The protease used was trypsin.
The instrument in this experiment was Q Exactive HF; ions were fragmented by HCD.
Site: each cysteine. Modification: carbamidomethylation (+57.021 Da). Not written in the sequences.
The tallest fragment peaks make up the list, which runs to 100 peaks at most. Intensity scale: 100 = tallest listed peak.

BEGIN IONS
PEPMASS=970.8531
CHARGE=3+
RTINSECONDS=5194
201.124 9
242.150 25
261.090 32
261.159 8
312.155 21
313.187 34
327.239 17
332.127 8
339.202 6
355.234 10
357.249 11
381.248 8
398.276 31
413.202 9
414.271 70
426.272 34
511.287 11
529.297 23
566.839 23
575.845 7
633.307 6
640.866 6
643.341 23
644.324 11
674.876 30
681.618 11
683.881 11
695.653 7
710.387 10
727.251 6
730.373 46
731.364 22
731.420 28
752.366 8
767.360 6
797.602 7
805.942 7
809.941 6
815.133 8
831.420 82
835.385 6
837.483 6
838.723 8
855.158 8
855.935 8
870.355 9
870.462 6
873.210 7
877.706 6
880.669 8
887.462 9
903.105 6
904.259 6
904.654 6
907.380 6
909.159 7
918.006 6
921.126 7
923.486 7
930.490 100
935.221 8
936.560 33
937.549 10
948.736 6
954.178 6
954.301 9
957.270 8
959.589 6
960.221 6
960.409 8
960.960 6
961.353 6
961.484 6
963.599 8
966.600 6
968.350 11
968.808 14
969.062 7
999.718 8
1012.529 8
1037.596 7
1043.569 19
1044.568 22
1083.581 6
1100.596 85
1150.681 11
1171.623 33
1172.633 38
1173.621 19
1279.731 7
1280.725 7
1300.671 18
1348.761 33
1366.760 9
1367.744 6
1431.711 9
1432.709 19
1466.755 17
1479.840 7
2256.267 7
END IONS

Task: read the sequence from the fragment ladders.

Precursor at m/z 970.8531 and 3+, hence neutral mass 2909.537 Da.

y-ion series, C-terminus onward, starting at 19.018 (water plus a proton):
y ion 357.249: +338.231 = a gap of unknown composition
y ion 414.271: +57.022 = G
y ion 529.297: +115.026 = D
y ion 643.341: +114.044 = N
y ion 730.373: +87.032 = S
y ion 831.420: +101.047 = T
y ion 930.490: +99.070 = V
y ion 1043.569: +113.079 = L/I
y ion 1100.596: +57.027 = G
y ion 1171.623: +71.027 = A
y ion 1300.671: +129.048 = E
y ion 1431.711: +131.040 = M
MH+ - last y ion: 1478.83 = a gap of unknown composition

b series from the N-terminal end, starting value H+ (1.007):
b ion 242.150: +241.143 = a gap that fits L/I + Q (order open)
b ion 355.234: +113.084 = L/I
b ion 426.272: +71.038 = A
b ion 837.483: +411.211 = a gap of unknown composition
b ion 936.560: +99.077 = V
b ion 1037.596: +101.036 = T
b ion 1150.681: +113.085 = L/I
b ion 1279.731: +129.050 = E
b ion 1366.760: +87.029 = S
b ion 1479.840: +113.080 = L/I

Putting the steps together: {241.143}LA{411.211}VTLESLMEAGLVTSNDG{338.231}. This is not a full sequence. L = Leu or Ile.

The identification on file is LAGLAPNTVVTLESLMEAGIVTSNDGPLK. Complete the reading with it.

LAG accounts for the 241.143 gap (calc. 241.143).
PNTV accounts for the 411.211 gap (calc. 411.212).
PLK accounts for the 338.231 gap (calc. 338.232).
Its calculated mass is 2909.542 Da, and the precursor gives 2909.537.

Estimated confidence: very high, 99%
Assignments: 357.25: y3+ | 414.27: y4+ | 529.30: y5+ | 643.34: y6+ | 730.37: y7+ | 831.42: y8+ | 930.49: y9+ | 1043.57: y10+ | 1100.60: y11+ | 1171.62: y12+ | 1300.67: y13+ | 1431.71: y14+ | 242.15: b3+ | 355.23: b4+ | 426.27: b5+ | 837.48: b9+ | 936.56: b10+ | 1037.60: b11+ | 1150.68: b12+ | 1279.73: b13+ | 1366.76: b14+ | 1479.84: b15+ | 511.29: y5-H2O+ | 327.24: a4+ | 398.28: a5+ | 201.12: int(TV) | 261.09: int(ME) | 313.19: int(AGLA) | 332.13: int(MEA) | 339.20: int(GLAP) | 1044.57: y10+ 13C | 1172.63: y12+ 13C | 1280.73: b13+ 13C